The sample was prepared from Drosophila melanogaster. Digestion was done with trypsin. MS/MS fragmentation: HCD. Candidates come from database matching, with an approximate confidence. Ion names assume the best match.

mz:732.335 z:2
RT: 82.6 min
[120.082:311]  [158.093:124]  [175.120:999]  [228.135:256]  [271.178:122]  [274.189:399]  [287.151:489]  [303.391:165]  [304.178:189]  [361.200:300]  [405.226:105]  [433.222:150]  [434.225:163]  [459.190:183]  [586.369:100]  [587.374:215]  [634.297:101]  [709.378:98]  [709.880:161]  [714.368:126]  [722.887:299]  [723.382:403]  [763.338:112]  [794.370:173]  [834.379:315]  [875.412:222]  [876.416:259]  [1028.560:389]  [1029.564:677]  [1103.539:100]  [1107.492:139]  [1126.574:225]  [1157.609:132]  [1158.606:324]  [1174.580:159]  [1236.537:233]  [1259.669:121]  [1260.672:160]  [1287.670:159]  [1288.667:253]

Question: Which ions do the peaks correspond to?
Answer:
158.09: y1-NH3
175.12: y1
228.14: b2
361.20: y2
634.30: y5
763.34: y6
834.38: y7
1107.49: y9
1236.54: y10

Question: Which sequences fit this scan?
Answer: VQEC(cam)IAETGDWR
Confidence in the match: 99%

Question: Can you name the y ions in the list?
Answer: y1, y2, y5, y6, y7, y9 and y10.

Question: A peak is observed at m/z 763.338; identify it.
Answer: The ion at m/z 763.338 is y6, corresponding to the last 6 residues (ETGDWR), charge 1+.

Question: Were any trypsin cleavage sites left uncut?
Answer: No, none.